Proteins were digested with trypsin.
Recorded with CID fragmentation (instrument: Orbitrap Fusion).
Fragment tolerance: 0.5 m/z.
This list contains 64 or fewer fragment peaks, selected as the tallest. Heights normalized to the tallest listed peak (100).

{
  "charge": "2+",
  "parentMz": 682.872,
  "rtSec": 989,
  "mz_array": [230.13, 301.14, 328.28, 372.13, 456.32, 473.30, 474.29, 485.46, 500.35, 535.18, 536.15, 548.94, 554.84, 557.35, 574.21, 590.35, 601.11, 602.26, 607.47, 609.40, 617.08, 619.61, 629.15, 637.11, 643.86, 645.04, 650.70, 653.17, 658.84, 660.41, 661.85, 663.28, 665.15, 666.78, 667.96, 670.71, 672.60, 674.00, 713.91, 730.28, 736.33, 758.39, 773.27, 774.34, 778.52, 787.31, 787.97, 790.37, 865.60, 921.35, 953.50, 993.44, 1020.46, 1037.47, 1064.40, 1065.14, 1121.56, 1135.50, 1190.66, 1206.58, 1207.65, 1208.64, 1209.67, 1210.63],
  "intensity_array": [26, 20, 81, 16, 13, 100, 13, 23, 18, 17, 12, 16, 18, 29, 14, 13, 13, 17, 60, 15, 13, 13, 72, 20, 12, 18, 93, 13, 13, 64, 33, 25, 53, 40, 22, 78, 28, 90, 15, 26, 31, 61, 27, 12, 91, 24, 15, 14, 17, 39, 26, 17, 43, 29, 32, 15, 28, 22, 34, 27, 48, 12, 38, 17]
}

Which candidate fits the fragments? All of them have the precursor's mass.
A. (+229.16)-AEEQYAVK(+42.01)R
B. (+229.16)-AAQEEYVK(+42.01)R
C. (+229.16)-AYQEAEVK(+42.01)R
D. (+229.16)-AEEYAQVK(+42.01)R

(B)

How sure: firm, 99%
Fragment annotation: 301.14 b1+; 372.13 b2+; 500.35 b3+; 590.35 y4-NH3+; 607.47 y4+; 629.15 b4+; 674.00 precursor-H2O++; 736.33 y5+; 758.39 b5+; 865.60 y6+; 921.35 b6+; 993.44 y7+; 1020.46 b7+; 1064.40 y8+; 1190.66 b8+